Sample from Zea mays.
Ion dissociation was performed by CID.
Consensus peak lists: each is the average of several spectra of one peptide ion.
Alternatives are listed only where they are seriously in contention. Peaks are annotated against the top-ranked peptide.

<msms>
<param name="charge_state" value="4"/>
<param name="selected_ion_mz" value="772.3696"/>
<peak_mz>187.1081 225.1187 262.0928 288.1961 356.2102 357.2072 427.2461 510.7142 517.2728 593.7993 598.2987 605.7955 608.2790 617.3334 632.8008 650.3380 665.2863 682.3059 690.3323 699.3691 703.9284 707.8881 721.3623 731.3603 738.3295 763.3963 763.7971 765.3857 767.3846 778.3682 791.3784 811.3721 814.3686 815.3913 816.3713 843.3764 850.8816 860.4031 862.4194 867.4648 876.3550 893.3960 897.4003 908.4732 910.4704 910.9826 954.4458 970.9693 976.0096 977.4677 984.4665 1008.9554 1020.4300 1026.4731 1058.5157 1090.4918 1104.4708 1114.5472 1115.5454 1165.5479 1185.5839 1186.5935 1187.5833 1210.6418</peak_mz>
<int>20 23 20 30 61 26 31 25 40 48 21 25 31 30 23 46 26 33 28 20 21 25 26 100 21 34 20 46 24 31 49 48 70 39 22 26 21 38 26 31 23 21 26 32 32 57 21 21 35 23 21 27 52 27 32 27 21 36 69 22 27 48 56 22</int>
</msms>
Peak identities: y(4) (517.2728); y(6) +DV (731.3603); y(7) +E (860.4031); y(8) +C[+57.0215] (1020.4300); y(8)^2 (510.7142); b(6) (682.3059); b(8) +LL (908.4732); b(17)^2 (984.4665); y(7)-NH3 (843.3764); b(5)-NH3 (608.2790); b(6)-NH3 (665.2863); b(7)-NH3 (778.3682)
Likeliest peptide: LYSNFGLLYPYGHEELAVC[+57.0215]EDVDQVR
Match probability: 0.90
Modifications: carbamidomethylation on C19
Intensity explained: 22%
Backbone bonds with an ion: 7 of 25
Order not fixed by the main ion series: L1-G6, Y9-A17, D21-V22, D23-R26